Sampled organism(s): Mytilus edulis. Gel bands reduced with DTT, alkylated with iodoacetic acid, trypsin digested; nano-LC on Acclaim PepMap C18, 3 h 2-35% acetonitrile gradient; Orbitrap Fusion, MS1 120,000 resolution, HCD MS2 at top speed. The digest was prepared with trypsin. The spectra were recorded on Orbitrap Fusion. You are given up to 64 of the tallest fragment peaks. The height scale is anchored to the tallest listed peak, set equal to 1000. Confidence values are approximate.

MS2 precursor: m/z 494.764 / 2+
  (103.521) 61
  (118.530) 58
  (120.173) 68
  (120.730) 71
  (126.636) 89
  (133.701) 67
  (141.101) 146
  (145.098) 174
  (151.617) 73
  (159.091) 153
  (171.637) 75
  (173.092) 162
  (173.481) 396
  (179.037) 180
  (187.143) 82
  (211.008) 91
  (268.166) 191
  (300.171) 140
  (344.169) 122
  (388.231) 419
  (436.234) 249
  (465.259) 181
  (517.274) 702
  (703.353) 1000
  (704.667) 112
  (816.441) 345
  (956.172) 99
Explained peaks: 388.231: y4, 517.274: y5 +E, 703.353: y6 +W, 816.441: y7 +L, 173.092: b2 +AT, 268.166: b3-H2O, 145.098: a2, 300.171: int(LW), 159.091: immonium W
Potential peptides:
#1 ATLWEGGVR: 0.99
Molecular formula: C44H69N13O13; Monoisotopic mass: 987.5138 Da; Backbone bonds with an ion: 4 of 8; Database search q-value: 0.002; Taxon: Mytilus edulis; Precursor neutral mass: 987.513 Da